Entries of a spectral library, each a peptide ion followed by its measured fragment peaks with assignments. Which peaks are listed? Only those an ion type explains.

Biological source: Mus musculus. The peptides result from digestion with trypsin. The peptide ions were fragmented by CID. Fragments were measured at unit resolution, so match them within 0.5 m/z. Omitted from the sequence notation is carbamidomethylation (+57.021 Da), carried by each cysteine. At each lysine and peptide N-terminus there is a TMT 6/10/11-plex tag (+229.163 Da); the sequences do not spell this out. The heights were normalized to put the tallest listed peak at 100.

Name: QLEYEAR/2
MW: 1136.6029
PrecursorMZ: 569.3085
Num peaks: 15
175.23 4 y1
246.25 46 y2
330.30 3 a1
471.31 5 b2
538.27 22 y4
539.30 3 y4 iso1
560.51 29 precursor-18^2
600.37 23 b3
601.52 2 b3 iso1
667.35 4 y5
763.35 10 b4
764.44 1 b4 iso1
780.33 7 y6
892.46 100 b5
963.38 11 b6
Confidence: firm, 99%

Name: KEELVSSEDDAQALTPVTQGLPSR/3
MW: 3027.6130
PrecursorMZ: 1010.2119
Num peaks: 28
529.10 10 y5
657.04 5 y6
716.07 4 b2
738.43 17 b9^2
758.15 12 y7
795.85 34 b10^2
831.28 15 b11^2
857.23 7 y8
895.30 56 b12^2
921.91 6 b13-18^2
930.88 77 b13^2
954.29 72 y9
955.29 23 y9 iso1
987.59 100 b14^2
1028.91 32 b15-18^2
1038.02 80 b15^2
1055.35 49 y10
1056.34 8 y10 iso1
1135.90 15 b17^2
1168.54 23 y11
1239.42 19 y12
1250.51 8 b19^2
1279.20 6 b20^2
1335.68 45 b21^2
1367.52 4 y13
1427.65 14 b23^2
1438.61 6 y14
1553.57 5 y15
Confidence: firm, 99%

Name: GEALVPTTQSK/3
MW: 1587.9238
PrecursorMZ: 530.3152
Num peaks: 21
346.75 3 y4^2
350.28 5 b5^2
376.30 19 y1
377.28 2 y1 iso1
436.91 20 y6-18^2
445.82 68 y6^2
449.25 2 b7^2
463.28 20 y2
464.16 3 y2 iso1
490.80 15 b8-18^2
495.28 9 y7^2
499.74 10 b8^2
524.31 100 precursor-18^3
563.81 8 b9^2
591.22 8 y3
600.37 5 b4
607.34 25 b10^2
699.34 53 b5
700.37 7 b5 iso1
890.32 4 y6
897.35 2 b7
Confidence: firm, 99%

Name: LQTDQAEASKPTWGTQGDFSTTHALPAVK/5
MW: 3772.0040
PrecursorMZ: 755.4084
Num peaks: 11
322.34 22 y4^2
376.18 6 y1
475.24 5 y2
546.31 4 y3
643.31 20 y4
644.31 7 y4 iso1
786.93 8 y13^2
896.65 7 y21^3
1006.86 28 b24^3
1044.63 100 b25^3
1113.20 5 y19-18^2
Confidence: firm, 99%